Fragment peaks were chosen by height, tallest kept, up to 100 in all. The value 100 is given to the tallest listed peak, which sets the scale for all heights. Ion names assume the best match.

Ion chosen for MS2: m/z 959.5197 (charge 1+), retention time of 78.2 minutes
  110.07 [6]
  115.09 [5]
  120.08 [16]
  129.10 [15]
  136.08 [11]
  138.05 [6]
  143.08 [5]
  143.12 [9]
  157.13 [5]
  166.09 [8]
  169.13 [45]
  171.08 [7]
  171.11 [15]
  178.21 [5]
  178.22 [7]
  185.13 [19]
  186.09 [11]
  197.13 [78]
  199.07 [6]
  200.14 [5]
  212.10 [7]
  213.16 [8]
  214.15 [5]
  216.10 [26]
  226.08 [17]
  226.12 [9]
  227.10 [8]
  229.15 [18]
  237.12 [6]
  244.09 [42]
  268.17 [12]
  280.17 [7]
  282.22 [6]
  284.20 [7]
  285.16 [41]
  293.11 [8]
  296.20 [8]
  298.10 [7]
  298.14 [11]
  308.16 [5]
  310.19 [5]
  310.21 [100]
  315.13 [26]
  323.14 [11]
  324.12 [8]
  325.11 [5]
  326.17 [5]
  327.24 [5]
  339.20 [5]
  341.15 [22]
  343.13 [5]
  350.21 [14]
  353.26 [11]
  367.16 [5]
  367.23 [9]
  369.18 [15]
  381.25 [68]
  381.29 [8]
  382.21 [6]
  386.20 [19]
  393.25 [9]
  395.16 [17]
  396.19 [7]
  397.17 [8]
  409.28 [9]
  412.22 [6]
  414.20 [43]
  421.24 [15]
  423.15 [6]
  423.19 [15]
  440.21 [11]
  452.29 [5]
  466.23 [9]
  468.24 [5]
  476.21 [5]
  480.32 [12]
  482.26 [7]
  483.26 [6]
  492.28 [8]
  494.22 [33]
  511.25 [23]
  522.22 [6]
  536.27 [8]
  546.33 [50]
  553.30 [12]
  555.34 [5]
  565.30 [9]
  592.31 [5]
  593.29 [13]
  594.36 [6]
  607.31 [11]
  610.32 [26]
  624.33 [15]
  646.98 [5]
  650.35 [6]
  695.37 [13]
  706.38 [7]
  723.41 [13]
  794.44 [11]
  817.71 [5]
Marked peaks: 120.08 imm. F; 143.12 a2; 166.09 y1; 171.11 b2; 237.12 y2; 284.20 internal VLA; 285.16 b3; 308.16 internal EPV-18; 310.21 internal PVL; 315.13 internal ANE; 323.14 internal NEP-18; 326.17 internal EPV; 341.15 internal NEP; 350.21 y3; 381.25 internal PVLA; 386.20 a4; 396.19 b4-18; 397.17 b4-17; 414.20 b4; 440.21 internal NEPV; 483.26 a5; 494.22 b5-17; 511.25 b5; 546.33 y5; 592.31 b6-18; 593.29 b6-17; 610.32 b6; 706.38 b7-17; 723.41 b7; 794.44 b8
Peptide call: VANEPVLAF
Assignment confidence: 0.99
Precursor mass error: +0.0 ppm | Intensity explained: 46% | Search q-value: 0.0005 | Source protein: Delta-1-pyrroline-5-carboxylate dehydrogenase, mitochondrial (ALDH4A1, P30038) | Position in protein: 32-40 | Residues whose order the peaks leave open: V1-A2

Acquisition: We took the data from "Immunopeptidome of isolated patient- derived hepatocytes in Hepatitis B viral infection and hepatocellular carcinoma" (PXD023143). The sample was sourced from Homo sapiens. The sample: extract: HLA-I bound peptides (immunoprecipitation). Undigested sample; no protease applied. The instrument was Orbitrap Fusion Lumos, and the fragmentation method was HCD.